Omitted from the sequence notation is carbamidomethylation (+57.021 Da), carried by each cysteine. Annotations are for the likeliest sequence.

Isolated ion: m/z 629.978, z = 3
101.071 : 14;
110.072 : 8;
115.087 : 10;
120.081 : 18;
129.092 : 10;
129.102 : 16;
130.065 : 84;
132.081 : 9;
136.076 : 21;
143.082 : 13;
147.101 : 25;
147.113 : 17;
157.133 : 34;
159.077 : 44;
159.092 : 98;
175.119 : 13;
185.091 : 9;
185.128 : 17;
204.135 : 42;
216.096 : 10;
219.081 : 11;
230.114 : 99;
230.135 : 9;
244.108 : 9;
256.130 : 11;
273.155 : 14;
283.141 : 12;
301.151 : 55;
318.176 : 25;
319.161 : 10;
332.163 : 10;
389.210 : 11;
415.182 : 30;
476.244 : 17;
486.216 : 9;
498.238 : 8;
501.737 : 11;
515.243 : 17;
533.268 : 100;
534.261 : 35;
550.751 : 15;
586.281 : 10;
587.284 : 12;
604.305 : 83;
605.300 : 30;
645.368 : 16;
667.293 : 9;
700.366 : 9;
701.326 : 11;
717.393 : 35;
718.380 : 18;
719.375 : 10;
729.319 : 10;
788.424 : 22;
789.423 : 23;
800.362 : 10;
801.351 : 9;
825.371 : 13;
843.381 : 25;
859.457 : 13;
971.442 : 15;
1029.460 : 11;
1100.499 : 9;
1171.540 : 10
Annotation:
* 147.113 = y1 +K
* 204.135 = y2 +G
* 318.176 = y3 +N
* 389.210 = y4 +A
* 476.244 = y5 +S
* 533.268 = y6 +G
* 604.305 = y7 +A
* 717.393 = y8 +L
* 788.424 = y9 +A
* 859.457 = y10 +A
* 159.077 = b2 +TG
* 230.114 = b3 +A
* 301.151 = b4 +A
* 843.381 = b10
* 1029.460 = b11 +W
* 1100.499 = b12 +A
* 1171.540 = b13 +A
* 129.102 = y1-18
* 587.284 = y7-17
* 700.366 = y8-17
* 283.141 = b4-18
* 825.371 = b10-18
* 273.155 = a4
* 115.087 = int. AA-28
* 143.082 = int. AA
* 157.133 = int. AL-28
* 185.128 = int. AL
* 216.096 = int. AGS
* 244.108 = int. GW
* 415.182 = int. PTTD
* 486.216 = int. PTTDA
* 159.092 = imm W
Sequences that fit: {"TGAAPTTDAGWAALAGSANGK": "99%"}
Mods: none | Monoisotopic mass: 1886.9123 Da | Explained intensity: 64% | Bonds covered: 14 of 20 | Order taken from the database: T1-G2, P5-G10

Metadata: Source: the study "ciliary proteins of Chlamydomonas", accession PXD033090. The sample derives from Chlamydomonas reinhardtii. Sample conditions: strain: 21gr (CC-1690, mt+); genotype: wild type; material: cilia. The proteins were cleaved with trypsin. Instrument used: Q Exactive HF. Fragmentation used: HCD.